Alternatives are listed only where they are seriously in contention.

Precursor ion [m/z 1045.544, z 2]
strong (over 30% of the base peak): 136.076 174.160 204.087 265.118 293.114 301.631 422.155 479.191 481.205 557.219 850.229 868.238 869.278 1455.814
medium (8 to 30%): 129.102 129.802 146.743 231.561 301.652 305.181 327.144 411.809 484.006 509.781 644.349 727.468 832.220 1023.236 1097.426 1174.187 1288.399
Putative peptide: YEEVNPFLQENPLLVTGK, probability 90%
Chemical formula: C96H148N22O30
Calculated mass: 2089.0732 Da
Share of listed intensity explained: 31%
Bond coverage: 5 of 17
Protein match: Multiple inositol polyphosphate phosphatase 1 (XELAEV_18036769mg, A0A974H9K1)
Order not fixed by the main ion series: Y1-E2, V4-N5, P6-N11, P12-V15, T16-K18
Peak assignments:
* 129.102 = y1-H2O
* 136.076 = imm(Y)
* 265.118 = a2
* 293.114 = b2
* 305.181 = y3
* 422.155 = b3
* 727.468 = y7
* 1455.814 = y13

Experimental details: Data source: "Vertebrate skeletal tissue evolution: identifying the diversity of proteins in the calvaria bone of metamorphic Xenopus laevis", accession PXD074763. Organism: Xenopus laevis. The study characterises the protein composition of calvaria (frontoparietal) bone from metamorphic Xenopus laevis tadpoles, to compare variation between sister proteins produced by gene duplication. Bone matrix proteins were extracted sequentially with guanidine (E1) and then EDTA (E2) and analysed by shotgun proteomics. Digest: trypsin. The mass spectrometer used for acquisition was Q Exactive HF-X. Fragments with a clear isotope pattern were recalculated as singly charged ions.